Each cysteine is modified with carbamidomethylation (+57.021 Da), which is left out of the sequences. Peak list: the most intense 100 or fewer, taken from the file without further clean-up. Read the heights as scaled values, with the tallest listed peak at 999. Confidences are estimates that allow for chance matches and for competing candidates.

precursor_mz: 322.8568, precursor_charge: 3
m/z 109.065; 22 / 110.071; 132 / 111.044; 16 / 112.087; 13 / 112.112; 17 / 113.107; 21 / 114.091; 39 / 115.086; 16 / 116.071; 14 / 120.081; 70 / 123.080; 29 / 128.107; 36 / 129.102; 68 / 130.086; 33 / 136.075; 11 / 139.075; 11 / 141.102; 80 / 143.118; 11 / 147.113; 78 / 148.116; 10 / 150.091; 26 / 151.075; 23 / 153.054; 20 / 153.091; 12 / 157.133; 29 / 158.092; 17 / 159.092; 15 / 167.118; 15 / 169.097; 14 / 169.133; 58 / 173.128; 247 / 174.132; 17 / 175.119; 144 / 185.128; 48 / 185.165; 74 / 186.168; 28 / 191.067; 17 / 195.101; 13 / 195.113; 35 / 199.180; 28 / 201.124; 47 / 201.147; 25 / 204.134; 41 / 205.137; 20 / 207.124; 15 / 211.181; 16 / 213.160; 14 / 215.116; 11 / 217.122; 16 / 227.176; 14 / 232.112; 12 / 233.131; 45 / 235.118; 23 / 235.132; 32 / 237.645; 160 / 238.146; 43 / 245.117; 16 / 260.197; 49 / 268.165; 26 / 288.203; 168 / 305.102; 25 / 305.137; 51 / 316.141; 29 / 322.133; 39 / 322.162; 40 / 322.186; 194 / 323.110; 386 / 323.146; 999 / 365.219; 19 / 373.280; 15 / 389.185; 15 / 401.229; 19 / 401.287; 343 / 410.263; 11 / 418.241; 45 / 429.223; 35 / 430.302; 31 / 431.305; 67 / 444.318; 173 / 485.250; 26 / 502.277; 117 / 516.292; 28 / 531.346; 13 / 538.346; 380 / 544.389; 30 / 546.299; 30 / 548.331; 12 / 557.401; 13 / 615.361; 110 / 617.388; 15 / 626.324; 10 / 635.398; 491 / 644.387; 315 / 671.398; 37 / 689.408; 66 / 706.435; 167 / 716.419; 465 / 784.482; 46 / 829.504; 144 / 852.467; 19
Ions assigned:
- 175.119: y1
- 288.203: y2
- 401.287: y3
- 201.147: y3^2+
- 538.346: y4
- 635.398: y5
- 706.435: y6
- 410.263: y7^2+
- 158.092: y1-NH3
- 689.408: y6-NH3
- 268.165: b3-CH4SO
- 365.219: b4-CH4SO
- 502.277: b5-CH4SO
- 615.361: b6-CH4SO
- 233.131: a2
- 110.071: immonium H
- 112.087: immonium R-NH3
Rank 1: M[Oxidation]LAPHLLR - 0.99
Modified residues: oxidation on M1 | Elemental formula: C43H75N13O10S | Precursor mass error: +0.5 ppm | Bond coverage: 7 of 7 | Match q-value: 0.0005 | Neutral mass: 965.549 Da | Order not fixed by the main ion series: none

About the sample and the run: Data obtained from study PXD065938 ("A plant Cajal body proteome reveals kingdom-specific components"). Taxonomy: Nicotiana benthamiana. Conditions of this sample: material: leaf nuclear fractions and isolated Cajal bodies; extract: fluorescence-activated sorted nuclei and particles, crosslink reversed; method: label-free, Orbitrap Exploris 480, top20 HCD; pooled peak list. The proteins were cleaved with trypsin. Charge deconvolution was applied to those fragments whose charge was readable.